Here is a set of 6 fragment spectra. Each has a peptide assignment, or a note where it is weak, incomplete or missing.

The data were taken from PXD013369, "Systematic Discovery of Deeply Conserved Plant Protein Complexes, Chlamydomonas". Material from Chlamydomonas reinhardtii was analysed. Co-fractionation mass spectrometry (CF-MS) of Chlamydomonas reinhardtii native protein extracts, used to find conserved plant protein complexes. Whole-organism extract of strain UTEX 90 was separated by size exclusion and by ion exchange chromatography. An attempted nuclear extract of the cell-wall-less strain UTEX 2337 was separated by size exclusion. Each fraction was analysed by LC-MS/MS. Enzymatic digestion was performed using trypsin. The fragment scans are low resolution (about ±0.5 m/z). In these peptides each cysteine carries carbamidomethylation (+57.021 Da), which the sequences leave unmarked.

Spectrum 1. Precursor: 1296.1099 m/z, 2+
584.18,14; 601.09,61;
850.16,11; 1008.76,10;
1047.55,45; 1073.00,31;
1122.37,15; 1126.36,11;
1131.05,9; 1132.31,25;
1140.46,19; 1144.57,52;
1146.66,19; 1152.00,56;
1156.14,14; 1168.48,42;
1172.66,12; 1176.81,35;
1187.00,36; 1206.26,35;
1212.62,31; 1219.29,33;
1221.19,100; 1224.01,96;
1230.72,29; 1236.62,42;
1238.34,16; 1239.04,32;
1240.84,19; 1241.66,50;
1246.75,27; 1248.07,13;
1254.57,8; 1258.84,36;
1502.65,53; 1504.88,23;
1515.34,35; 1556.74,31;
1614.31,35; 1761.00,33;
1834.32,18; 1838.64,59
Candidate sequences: no confident match
Precursor neutral mass: 2590.205 Da

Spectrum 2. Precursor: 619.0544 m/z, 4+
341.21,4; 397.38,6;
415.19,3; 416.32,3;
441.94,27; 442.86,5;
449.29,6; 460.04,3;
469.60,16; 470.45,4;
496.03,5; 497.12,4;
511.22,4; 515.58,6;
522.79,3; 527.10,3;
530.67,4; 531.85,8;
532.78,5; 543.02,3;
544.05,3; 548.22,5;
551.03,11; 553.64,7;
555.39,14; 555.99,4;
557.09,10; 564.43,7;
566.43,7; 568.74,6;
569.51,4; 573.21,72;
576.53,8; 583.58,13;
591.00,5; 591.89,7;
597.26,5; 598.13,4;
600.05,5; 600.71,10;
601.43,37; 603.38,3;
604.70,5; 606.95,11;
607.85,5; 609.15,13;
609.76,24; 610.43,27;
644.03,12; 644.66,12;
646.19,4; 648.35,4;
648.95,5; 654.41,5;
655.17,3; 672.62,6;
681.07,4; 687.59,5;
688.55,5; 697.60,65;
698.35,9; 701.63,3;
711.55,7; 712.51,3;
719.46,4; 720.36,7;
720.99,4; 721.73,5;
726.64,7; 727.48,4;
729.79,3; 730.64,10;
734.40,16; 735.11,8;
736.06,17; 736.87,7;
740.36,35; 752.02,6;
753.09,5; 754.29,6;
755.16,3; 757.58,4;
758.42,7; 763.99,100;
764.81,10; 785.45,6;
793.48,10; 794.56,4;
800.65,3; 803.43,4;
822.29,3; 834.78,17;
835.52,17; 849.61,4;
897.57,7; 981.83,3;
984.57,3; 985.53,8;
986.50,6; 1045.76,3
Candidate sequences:
* ALAQCASNLSIKGDAGASDMLSHR: possible
Precursor neutral mass: 2472.188 Da
Annotated peaks: y6 at 758.42; y12++ at 609.15; y20+++ at 697.60; y21+++ at 740.36; y22+++ at 763.99

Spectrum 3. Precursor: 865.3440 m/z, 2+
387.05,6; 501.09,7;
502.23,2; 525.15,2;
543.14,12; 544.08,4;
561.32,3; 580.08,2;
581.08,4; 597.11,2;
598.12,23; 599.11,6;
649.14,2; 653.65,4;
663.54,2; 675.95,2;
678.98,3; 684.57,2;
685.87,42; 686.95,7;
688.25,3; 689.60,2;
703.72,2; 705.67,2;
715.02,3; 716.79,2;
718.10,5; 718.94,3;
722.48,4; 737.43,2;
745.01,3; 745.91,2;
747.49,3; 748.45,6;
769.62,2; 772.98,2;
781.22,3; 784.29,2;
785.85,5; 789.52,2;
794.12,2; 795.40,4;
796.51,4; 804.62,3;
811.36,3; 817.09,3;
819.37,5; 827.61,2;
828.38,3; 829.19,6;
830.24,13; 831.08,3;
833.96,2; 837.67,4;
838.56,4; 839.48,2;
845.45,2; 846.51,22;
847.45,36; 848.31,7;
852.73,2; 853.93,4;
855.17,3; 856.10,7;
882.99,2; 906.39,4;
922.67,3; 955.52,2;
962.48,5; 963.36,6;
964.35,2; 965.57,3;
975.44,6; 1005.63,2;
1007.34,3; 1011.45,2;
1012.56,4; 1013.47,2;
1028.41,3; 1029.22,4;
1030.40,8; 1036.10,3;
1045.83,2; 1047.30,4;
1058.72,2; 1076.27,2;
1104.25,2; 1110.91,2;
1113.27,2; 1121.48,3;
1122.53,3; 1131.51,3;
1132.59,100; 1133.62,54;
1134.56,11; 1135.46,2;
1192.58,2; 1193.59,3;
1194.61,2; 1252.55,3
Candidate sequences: no peptide assigned
Precursor neutral mass: 1728.673 Da

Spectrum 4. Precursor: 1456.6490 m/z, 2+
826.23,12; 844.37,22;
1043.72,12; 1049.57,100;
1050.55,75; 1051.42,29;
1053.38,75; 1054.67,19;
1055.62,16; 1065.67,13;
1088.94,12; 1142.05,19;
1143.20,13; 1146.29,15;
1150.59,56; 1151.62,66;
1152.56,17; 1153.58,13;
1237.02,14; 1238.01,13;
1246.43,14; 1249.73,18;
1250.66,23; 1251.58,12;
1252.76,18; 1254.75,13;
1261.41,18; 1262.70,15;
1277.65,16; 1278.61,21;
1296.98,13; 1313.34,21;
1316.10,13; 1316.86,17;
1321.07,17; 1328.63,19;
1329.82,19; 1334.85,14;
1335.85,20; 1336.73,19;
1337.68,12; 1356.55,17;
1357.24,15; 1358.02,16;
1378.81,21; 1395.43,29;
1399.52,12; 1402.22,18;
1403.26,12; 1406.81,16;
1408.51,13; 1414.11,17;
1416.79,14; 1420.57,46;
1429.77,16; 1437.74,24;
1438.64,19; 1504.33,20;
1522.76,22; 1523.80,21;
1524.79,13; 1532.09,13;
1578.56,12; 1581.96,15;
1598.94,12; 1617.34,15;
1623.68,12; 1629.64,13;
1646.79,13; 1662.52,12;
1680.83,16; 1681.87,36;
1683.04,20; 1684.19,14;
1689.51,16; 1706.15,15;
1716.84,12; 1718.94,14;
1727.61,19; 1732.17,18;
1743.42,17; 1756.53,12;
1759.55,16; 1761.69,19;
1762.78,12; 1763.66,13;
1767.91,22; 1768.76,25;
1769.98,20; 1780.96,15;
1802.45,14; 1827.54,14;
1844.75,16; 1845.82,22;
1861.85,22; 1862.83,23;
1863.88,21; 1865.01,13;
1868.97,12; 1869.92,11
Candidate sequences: no peptide assigned
Precursor neutral mass: 2911.283 Da

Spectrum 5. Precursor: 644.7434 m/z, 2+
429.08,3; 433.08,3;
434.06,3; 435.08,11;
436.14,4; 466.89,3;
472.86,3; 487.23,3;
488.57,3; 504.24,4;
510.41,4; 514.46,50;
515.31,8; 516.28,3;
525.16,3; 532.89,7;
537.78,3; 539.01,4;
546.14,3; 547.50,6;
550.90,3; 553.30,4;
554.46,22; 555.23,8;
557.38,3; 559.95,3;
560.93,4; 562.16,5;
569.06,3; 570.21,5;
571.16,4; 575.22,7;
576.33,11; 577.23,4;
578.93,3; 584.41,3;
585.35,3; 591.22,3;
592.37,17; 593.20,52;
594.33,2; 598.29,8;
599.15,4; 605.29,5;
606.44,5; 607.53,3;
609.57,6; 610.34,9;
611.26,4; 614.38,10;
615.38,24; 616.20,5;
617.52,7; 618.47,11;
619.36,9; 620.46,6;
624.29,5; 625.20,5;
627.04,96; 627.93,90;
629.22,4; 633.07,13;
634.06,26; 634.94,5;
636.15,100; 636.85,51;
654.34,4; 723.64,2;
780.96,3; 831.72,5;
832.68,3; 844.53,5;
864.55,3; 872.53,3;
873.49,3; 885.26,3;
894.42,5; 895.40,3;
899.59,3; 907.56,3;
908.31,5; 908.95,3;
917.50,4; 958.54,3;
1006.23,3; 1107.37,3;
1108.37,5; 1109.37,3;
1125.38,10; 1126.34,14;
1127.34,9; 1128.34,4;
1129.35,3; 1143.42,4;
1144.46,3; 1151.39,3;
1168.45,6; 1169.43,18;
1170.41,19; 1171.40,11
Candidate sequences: no peptide assigned
Precursor neutral mass: 1287.472 Da

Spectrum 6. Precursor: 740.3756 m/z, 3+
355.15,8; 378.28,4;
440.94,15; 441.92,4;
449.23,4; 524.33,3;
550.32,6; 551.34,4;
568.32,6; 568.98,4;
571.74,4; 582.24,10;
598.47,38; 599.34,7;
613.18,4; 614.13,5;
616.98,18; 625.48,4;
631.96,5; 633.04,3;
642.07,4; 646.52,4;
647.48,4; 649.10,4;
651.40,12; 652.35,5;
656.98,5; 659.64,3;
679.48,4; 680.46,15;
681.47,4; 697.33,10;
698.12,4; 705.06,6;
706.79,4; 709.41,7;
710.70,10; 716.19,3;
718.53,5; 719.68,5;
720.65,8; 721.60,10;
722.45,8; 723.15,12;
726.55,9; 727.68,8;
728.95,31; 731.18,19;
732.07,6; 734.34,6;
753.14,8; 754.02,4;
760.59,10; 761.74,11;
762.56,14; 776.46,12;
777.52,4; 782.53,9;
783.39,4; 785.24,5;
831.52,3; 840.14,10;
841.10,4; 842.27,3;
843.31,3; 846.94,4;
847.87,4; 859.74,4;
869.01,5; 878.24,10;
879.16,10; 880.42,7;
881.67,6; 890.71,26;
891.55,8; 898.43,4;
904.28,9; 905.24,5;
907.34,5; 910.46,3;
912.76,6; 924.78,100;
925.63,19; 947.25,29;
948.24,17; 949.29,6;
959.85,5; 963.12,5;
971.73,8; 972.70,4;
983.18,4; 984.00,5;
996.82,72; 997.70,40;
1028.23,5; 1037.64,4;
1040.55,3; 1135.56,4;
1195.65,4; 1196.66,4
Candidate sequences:
* QVVITRPGLTDEQMTTAACK: probable
Modified residues: only the fixed ones
Protein's organism: Chlamydomonas reinhardtii
Precursor neutral mass: 2218.105 Da
Annotated peaks: y3 at 378.28; y4 at 449.23; y5 at 550.32; y6 at 651.40; y7 at 782.53; y8 at 910.46; y14++ at 761.74; y15++ at 840.14; y16++ at 890.71; y17++ at 947.25; y18++ at 996.82; b6 at 697.33; b6-NH3 at 680.46; y6 isotope at 652.35; b6-NH3 isotope at 681.47; y7 isotope at 783.39